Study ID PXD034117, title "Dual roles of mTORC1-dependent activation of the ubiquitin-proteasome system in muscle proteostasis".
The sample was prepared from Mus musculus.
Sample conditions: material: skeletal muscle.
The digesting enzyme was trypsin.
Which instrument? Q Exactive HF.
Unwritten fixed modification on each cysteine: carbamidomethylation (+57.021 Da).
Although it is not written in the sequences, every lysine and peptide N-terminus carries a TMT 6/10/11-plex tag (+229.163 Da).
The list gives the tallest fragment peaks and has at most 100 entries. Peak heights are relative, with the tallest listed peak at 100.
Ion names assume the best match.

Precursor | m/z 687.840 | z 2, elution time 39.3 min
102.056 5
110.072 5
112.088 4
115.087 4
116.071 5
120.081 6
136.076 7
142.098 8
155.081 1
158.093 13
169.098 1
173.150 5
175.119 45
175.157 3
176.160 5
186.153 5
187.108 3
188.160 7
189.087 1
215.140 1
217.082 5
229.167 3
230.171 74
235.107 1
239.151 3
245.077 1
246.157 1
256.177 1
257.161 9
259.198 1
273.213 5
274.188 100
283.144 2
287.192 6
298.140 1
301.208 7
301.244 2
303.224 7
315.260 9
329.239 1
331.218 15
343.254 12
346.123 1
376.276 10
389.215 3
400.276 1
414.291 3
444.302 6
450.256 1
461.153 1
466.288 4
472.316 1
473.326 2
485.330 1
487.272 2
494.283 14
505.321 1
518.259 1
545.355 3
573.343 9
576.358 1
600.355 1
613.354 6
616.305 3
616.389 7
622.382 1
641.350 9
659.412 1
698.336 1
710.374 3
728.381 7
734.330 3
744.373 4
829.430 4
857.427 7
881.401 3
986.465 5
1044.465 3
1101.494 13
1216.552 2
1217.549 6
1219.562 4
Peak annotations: immonium E (102.056); immonium R-NH3 (112.088); immonium F (120.081); immonium Y (136.076); y1-NH3 (158.093); y1 (175.119); int SE-CO (189.087); int SE (217.082); intact tag (230.171); int FS (235.107); int ED (245.077); y2-H2O (256.177); y2-NH3 (257.161); y2 (274.188); a1 (303.224); b1 (331.218); int SEE (346.123); y3 (389.215); int SEED (461.153); a2 (466.288); b2 (494.283); y4 (518.259); a3 (613.354); b3 (641.350); b4-H2O (710.374); b4 (728.381); y6 (734.330); a5 (829.430); b5 (857.427); y7 (881.401); b6 (986.465); y8 (1044.465); b7 (1101.494)
Putative IDs:
* TYFSEEDVR - near certain, 99%
Formula: C58[13C]4H92N13[15N]O21
Monoisotopic mass: 1373.6666 Da
Share of listed intensity explained: 68%
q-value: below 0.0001
Protein: NLR family member X1 (Nlrx1, Q3TL44)
Residues: 442-450
Precursor neutral mass: 1373.665 Da
Residues the ladder does not order: none